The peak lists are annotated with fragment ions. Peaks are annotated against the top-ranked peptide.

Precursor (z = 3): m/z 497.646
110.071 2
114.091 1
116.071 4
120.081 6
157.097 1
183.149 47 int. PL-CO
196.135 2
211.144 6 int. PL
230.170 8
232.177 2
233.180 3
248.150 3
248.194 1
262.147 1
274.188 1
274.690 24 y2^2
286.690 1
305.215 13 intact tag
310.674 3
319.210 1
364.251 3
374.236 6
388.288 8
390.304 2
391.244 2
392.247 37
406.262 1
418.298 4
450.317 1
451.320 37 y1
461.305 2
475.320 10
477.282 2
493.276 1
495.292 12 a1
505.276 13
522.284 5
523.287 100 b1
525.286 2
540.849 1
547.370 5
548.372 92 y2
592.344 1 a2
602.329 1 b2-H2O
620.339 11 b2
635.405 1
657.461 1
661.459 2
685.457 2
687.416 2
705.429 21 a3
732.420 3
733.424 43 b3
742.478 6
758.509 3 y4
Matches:
* (tmtpro)-W(diox)PLLPPK(tmtpro) (confidence 85%)
Molecular formula: C60[13C]14H117N11[15N]4O16; Intensity explained: 72%; Bond coverage: 5 of 6

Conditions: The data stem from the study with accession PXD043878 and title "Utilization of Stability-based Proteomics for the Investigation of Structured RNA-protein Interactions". The sample is from Homo sapiens. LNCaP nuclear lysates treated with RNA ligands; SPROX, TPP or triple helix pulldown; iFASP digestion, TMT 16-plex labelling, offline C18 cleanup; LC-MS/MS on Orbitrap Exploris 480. Sample conditions: strain: LNCaP; material: nuclear lysate. The enzyme used for digestion was trypsin. Fragmentation was carried out by HCD, with Orbitrap Exploris 480 as the instrument.